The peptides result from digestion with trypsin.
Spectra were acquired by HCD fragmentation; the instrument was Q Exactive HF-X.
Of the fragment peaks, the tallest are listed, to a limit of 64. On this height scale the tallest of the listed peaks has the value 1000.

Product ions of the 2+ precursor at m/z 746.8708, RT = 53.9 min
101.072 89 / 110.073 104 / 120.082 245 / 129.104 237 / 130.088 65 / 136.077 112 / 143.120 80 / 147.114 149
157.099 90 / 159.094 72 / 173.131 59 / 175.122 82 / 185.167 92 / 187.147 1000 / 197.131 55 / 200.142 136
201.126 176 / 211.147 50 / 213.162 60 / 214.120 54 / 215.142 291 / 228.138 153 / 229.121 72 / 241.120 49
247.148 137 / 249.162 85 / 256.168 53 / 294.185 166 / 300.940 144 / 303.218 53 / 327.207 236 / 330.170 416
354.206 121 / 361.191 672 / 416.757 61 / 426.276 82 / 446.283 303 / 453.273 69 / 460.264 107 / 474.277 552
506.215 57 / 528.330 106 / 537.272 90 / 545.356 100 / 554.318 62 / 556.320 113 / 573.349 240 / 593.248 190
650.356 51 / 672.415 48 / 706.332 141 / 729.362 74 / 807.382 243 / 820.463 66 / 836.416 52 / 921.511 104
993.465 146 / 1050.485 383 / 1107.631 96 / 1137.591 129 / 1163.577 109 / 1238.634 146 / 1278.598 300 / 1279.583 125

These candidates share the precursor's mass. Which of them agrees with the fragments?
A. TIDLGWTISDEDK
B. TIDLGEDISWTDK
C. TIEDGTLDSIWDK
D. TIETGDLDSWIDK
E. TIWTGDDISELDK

TIDLGWTISDEDK, labeled A.

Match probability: 99%
Peak assignments:
m/z 147.114: y1 +K
m/z 506.215: y4 +DED
m/z 593.248: y5 +S
m/z 706.332: y6 +I
m/z 807.382: y7 +T
m/z 993.465: y8 +W
m/z 1050.485: y9 +G
m/z 1163.577: y10 +L
m/z 1278.598: y11 +D
m/z 215.142: b2 +TI
m/z 330.170: b3 +D
m/z 129.104: y1-18
m/z 130.088: y1-17
m/z 197.131: b2-18
m/z 187.147: a2
m/z 159.094: immonium W